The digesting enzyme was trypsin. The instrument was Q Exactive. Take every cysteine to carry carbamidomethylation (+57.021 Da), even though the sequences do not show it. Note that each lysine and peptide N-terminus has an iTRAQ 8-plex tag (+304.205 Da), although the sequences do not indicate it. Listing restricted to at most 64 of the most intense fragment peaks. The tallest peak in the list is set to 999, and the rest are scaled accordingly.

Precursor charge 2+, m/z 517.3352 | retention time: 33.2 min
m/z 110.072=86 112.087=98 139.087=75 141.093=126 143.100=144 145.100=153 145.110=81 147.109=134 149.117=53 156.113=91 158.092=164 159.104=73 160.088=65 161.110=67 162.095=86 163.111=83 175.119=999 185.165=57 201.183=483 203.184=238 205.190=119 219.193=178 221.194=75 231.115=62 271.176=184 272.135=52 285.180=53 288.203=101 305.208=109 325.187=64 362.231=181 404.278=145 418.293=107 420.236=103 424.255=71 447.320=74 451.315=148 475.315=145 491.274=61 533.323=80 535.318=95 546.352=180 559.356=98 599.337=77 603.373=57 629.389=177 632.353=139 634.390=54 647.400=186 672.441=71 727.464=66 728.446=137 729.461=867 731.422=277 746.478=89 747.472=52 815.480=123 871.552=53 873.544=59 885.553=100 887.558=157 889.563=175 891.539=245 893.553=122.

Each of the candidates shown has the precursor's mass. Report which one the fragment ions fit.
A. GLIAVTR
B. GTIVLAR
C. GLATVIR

The answer is C. Tally of matched b and y ions: 5 for A, 3 for B and 9 for C.

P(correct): 0.98
Annotated peaks:
112.087 R-NH3 immonium
158.092 y1-NH3
175.119 y1
271.176 y2-NH3
288.203 y2
362.231 b1
447.320 a2
475.315 b2
546.352 b3
559.356 y5
629.389 b4-H2O
647.400 b4
672.441 y6
728.446 b5-H2O
746.478 b5